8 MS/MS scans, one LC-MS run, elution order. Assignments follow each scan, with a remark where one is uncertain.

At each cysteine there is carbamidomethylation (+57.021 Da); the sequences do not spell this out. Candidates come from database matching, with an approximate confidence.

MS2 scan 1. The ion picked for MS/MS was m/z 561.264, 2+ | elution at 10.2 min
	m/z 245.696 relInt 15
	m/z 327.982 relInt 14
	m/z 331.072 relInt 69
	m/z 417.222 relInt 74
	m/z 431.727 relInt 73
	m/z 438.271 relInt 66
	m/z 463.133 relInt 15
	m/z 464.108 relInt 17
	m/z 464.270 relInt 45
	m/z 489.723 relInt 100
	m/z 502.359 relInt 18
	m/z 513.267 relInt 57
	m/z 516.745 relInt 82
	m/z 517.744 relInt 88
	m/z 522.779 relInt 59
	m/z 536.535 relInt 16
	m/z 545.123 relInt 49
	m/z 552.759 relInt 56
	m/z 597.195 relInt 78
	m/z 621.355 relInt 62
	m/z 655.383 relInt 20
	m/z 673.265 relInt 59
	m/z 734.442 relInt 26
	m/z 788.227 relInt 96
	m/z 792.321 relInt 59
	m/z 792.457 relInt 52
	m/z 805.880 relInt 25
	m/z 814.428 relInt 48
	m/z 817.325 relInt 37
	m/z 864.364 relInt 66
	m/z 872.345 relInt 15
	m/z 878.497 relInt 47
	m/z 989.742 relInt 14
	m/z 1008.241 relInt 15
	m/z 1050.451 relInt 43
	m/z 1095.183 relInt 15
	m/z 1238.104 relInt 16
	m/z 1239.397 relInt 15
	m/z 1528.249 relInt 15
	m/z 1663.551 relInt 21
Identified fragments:
331.07: b2
552.76: p-NH3++
621.36: y6
673.27: b6
734.44: y7
878.50: y9
Interpretation: Y[Phospho]SGLTASSKK
How sure: confident, 98%
Monoisotopic mass: 1120.5166 Da
Protein: Uncharacterized protein KIAA1143 (KIAA1143, Q96AT1)
Location: 109-118

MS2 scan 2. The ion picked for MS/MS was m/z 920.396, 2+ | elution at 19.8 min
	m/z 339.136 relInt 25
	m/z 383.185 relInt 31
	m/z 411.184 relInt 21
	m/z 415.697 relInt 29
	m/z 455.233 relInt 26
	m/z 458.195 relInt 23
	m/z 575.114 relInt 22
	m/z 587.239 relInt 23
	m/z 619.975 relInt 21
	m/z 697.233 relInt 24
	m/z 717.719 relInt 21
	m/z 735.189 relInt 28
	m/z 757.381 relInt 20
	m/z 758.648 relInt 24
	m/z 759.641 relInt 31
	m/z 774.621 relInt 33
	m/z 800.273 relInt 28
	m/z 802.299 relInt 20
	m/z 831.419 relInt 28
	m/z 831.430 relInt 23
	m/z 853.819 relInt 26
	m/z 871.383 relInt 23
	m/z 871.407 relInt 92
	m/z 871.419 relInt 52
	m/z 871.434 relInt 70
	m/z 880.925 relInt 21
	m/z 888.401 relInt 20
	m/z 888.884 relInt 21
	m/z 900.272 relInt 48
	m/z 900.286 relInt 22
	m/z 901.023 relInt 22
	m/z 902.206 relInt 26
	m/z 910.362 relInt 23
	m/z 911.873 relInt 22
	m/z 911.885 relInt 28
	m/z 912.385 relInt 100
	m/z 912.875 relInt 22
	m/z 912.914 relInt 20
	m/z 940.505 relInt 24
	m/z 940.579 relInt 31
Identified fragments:
339.14: b3
802.30: b7-H3PO4
871.41: p-H3PO4++
900.27: b7
911.89: p-NH3++
940.51: y9
Interpretation: NHSGS[Phospho]RT[Phospho]PPVALNSSR
How sure: doubtful, 25%
Close rivals: NHS[Phospho]GSRT[Phospho]PPVALNSSR (doubtful, 15%)

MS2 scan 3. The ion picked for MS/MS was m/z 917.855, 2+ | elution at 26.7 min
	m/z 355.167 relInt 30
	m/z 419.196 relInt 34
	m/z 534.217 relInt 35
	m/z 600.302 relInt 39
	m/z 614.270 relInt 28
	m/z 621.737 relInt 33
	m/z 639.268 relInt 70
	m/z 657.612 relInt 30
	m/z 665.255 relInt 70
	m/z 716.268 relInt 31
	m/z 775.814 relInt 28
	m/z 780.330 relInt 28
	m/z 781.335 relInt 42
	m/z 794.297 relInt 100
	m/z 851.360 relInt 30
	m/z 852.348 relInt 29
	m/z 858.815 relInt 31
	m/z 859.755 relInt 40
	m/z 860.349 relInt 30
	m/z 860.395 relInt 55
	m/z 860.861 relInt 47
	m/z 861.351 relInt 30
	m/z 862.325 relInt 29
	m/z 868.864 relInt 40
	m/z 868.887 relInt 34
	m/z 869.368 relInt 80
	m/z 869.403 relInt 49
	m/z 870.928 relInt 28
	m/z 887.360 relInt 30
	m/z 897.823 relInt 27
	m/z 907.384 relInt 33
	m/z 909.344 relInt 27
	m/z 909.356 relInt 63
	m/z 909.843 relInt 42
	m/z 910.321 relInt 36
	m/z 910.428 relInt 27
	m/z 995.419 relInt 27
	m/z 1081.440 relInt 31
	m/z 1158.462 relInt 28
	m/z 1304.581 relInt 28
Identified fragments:
534.22: y4
665.26: y5
794.30: y6
868.86: p-H3PO4++
869.37: p-H3PO4++ M+1
907.38: y7
909.34: p-NH3++
909.84: p-NH3++ M+1
910.32: b8-H2O
1081.44: y9
Interpretation: QLSES[Phospho]ESSLEMDDER
How sure: leaning, 65%
Close rivals: QLS[Phospho]ESESSLEMDDER (doubtful, 20%)
Protein: Coiled-coil domain-containing protein 6 (CCDC6, Q16204)
Location: 321-335

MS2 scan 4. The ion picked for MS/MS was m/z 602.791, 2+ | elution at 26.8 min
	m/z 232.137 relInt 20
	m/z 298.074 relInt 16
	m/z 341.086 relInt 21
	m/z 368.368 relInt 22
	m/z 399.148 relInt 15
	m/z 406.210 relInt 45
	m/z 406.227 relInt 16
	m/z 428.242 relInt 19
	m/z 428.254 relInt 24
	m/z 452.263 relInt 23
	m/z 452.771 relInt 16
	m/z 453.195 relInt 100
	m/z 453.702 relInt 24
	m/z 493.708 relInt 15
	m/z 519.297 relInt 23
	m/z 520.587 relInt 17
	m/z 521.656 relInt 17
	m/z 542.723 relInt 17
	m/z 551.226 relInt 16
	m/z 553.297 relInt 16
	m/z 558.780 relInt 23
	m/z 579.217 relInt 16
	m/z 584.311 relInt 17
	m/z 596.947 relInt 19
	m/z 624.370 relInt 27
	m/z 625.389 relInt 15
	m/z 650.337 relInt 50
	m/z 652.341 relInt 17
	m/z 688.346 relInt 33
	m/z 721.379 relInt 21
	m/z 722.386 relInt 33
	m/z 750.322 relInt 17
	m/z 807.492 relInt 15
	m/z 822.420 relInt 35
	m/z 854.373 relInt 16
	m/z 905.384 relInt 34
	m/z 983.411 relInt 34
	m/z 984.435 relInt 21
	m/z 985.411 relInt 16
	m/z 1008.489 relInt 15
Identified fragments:
232.14: y2
453.20: y9++
584.31: y6
905.38: y9
Interpretation: SLVPGS[Phospho]PGTPGR
How sure: fairly confident, 90%
Monoisotopic mass: 1203.5649 Da
Protein: Alpha-protein kinase 3 (ALPK3, Q96L96)
Location: 1199-1210

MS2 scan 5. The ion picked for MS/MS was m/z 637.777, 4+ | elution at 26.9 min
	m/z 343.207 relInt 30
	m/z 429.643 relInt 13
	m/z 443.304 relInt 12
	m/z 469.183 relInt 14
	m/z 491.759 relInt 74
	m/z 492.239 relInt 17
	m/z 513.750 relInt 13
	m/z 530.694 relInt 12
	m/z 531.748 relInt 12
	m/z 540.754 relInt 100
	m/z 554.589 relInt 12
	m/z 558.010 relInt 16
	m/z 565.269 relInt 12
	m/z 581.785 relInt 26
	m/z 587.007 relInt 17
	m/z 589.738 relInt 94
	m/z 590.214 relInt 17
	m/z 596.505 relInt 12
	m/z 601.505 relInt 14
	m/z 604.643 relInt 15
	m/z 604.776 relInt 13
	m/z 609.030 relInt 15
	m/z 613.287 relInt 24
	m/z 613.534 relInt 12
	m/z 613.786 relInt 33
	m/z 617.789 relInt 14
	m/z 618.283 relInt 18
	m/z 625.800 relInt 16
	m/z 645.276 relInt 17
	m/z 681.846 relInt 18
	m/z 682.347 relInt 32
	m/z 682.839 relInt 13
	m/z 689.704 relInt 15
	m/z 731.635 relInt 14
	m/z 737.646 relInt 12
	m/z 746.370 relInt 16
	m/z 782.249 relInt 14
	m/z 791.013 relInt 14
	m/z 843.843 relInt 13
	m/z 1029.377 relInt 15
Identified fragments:
343.21: y3
429.64: b7++
581.79: y10++
613.29: p-H3PO4++++
613.53: p-H3PO4++++ M+1
613.79: p-H3PO4++++ M+2
645.28: b6-H3PO4
681.85: y12++
746.37: y13++
Interpretation: FGHSS[Phospho]FDQAEISHSESEHLPAR
How sure: tentative, 50%
Close rivals: FGHS[Phospho]SFDQAEISHSESEHLPAR (tentative, 40%)
Protein: Large subunit GTPase 1 homolog (LSG1, Q9H089)
Location: 268-289

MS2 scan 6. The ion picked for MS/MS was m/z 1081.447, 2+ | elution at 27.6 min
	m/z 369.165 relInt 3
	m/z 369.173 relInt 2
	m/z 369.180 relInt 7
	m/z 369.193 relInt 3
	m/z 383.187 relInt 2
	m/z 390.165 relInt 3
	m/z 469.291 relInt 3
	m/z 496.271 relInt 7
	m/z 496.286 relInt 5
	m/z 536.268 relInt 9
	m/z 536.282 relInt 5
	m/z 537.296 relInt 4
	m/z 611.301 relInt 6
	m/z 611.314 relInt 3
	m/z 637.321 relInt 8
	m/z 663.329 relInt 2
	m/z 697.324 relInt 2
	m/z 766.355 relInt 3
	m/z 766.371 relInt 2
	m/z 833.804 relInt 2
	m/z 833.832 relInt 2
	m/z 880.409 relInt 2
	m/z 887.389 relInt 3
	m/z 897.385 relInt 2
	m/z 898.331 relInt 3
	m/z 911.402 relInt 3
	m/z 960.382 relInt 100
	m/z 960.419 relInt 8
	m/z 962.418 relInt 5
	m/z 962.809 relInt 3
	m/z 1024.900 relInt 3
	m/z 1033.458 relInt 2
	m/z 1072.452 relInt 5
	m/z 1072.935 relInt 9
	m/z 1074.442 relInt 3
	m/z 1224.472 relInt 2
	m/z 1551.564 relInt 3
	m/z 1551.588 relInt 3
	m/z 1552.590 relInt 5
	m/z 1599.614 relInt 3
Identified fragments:
369.17: PGVD internal
390.17: PYE internal
496.27: b5
536.27: y4
611.30: b6
637.32: y5
766.36: y6
833.80: y13++
880.41: y7
911.40: y16-H3PO4++
960.38: y16++
1024.90: y17++
1072.45: p-H2O++
1072.94: p-NH3++
1224.47: y9
1551.59: y12
1552.59: y12 M+1
Interpretation: IEPGVDPDDT[Phospho]YNETPYEK
How sure: tentative, 55%
Close rivals: IEPGVDPDDTY[Phospho]NETPYEK (tentative, 45%)
Protein: Aminopeptidase B (RNPEP, Q9H4A4)
Location: 399-416

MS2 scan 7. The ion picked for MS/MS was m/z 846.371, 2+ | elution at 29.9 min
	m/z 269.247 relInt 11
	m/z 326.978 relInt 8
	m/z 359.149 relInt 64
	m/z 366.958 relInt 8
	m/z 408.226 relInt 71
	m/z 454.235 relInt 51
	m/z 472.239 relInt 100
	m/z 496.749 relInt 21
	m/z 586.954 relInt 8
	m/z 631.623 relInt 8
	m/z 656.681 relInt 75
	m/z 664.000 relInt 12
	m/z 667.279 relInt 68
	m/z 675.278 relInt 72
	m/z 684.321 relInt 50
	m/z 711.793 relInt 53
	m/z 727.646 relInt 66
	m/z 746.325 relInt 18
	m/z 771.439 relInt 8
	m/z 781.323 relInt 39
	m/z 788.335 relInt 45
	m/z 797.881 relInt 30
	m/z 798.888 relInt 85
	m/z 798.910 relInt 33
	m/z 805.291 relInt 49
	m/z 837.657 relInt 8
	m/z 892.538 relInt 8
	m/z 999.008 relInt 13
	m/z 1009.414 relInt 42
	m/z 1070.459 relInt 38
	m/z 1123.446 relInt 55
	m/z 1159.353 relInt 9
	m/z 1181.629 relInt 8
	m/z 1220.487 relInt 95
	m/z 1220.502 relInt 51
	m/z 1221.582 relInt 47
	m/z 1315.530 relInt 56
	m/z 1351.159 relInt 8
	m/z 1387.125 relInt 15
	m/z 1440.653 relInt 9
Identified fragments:
454.24: b5-H2O
472.24: b5
675.28: y11++
684.32: b7
788.34: y6
1123.45: y9
1220.50: y10
Interpretation: IGTAEPDYGALY[Phospho]EGR
How sure: leaning, 80%
Close rivals: IGTAEPDY[Phospho]GALYEGR (doubtful, 10%)
Protein: 1-phosphatidylinositol 4,5-bisphosphate phosphodiesterase gamma-1 (PLCG1, P19174)
Location: 764-778

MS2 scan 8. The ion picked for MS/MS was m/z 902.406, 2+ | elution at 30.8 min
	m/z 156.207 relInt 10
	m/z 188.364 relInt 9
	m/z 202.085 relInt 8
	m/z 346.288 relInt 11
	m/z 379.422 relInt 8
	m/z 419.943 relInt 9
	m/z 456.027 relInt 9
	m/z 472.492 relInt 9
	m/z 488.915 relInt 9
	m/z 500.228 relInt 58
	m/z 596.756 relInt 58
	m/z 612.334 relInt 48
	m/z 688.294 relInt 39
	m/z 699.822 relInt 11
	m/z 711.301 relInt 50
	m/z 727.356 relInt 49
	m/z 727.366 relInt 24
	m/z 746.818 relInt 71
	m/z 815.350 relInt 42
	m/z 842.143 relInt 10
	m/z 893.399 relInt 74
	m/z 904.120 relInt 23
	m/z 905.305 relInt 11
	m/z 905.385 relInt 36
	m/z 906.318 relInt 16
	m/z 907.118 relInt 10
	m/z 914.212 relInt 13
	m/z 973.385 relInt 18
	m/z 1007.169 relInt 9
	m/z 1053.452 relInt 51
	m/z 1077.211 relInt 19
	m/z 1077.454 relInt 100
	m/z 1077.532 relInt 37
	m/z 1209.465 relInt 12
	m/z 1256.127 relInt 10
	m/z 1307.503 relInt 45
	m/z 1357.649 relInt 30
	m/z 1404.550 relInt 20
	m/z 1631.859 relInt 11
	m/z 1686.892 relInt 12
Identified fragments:
612.33: b7
688.29: y4
727.37: b8
815.35: b14++
893.40: p-H2O++
1077.45: y7
1307.50: y9
Interpretation: GVGVALDDPYENY[Phospho]RR
How sure: fairly confident, 90%
Monoisotopic mass: 1802.7989 Da
Protein: Calcium homeostasis endoplasmic reticulum protein (CHERP, Q8IWX8)
Location: 885-899

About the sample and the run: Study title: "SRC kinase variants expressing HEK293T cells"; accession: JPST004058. The sample was prepared from Homo sapiens. Sample conditions: strain: HEK293T; material: cell lysate; extract: TiO2 phosphopeptide enrichment. Digestion was done with trypsin.